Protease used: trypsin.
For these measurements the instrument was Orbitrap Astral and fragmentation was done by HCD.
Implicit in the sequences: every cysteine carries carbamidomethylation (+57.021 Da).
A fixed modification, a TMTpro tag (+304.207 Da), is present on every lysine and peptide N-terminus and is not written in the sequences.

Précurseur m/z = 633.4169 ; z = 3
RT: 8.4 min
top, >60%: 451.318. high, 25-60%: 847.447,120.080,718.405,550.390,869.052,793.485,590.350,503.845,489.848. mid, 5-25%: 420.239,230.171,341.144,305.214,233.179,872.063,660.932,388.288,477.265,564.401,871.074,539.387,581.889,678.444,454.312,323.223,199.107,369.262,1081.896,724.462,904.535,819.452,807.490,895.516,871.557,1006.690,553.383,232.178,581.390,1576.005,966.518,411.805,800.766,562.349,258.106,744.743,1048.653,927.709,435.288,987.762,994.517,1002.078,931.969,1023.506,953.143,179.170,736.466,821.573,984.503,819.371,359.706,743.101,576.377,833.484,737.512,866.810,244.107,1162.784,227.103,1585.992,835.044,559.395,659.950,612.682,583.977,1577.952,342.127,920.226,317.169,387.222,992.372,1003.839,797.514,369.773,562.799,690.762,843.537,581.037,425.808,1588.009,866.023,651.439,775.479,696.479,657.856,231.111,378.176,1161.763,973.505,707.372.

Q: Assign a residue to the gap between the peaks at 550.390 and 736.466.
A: Observed difference: 186.076. Matching residue: tryptophan (W). Residue mass: 186.079.

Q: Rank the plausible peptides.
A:
* KIGVVGWVK: 0.99

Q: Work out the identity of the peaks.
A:
mz,ion
305.214,cleaved tag
369.262,b(1)++
425.808,b(2)++
451.318,y(1)
454.312,b(3)++
503.845,b(4)++
550.390,y(2)
553.383,b(5)++
581.889,b(6)++
724.462,b(8)++
736.466,y(3)
737.512,b(1)
775.479,y(4)-H2O
793.485,y(4)
1006.690,b(4)
1048.653,y(7)
1162.784,b(6)